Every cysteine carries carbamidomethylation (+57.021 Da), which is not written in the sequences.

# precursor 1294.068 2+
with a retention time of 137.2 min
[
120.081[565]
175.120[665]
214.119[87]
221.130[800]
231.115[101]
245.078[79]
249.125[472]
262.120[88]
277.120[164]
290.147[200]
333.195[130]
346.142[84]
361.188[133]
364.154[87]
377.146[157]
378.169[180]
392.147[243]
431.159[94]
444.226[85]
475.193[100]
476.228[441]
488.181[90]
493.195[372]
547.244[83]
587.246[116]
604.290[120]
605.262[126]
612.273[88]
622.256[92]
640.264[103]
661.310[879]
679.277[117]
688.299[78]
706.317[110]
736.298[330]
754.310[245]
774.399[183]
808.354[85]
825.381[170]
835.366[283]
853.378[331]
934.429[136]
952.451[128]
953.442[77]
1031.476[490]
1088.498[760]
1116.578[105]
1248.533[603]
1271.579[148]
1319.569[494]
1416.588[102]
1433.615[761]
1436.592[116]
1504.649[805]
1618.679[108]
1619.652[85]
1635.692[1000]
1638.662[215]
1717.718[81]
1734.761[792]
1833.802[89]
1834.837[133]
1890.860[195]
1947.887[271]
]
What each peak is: y1 +R = 175.12 | y2 +D = 290.15 | y3 +W = 476.23 | y4 +Q = 604.29 | y5 +G = 661.31 | y6 +I = 774.40 | y7 +C = 934.43 | y8 +P = 1031.48 | y9 +G = 1088.50 | y10 +C = 1248.53 | y11 +A = 1319.57 | y12 +N = 1433.62 | y13 +A = 1504.65 | y14 +M = 1635.69 | y15 +V = 1734.76 | y17 +GV = 1890.86 | y18 +G = 1947.89 | b2 +TF = 249.13 | b3 +E = 378.17 | b4 +D = 493.20 | b5 +F = 640.26 | b7 +GG = 754.31 | b8 +V = 853.38 | b9 +V = 952.45 | y12-17 = 1416.59 | y14-17 = 1618.68 | y15-17 = 1717.72 | b2-18 = 231.12 | b5-18 = 622.26 | b6-18 = 679.28 | b7-18 = 736.30 | b8-18 = 835.37 | a2 = 221.13 | a5 = 612.27 | a8 = 825.38 | internal-GGV = 214.12 | internal-ED = 245.08 | internal-FGG = 262.12 | internal-FE = 277.12 | internal-FGGV = 361.19 | internal-DFGG = 377.15 | internal-FED = 392.15 | immonium F = 120.08
Hits:
- TFEDFGGVVMANACGPCIGQWDR | firm, 99%
Matched intensity: 87% | Bonds covered: 21 of 22 | From protein: Aconitate hydratase, mitochondrial (ACO1, P82611) | Location: 433-455 | Species: Candida albicans | Stretches of unproven order: T1-F2

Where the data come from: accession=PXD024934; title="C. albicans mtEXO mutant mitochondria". The sample was sourced from Candida albicans. Recorded for this sample: material: isolated mitochondria; extract: FASP trypsin digest. Digestion was done with trypsin. These are HCD spectra acquired on LTQ Orbitrap Elite.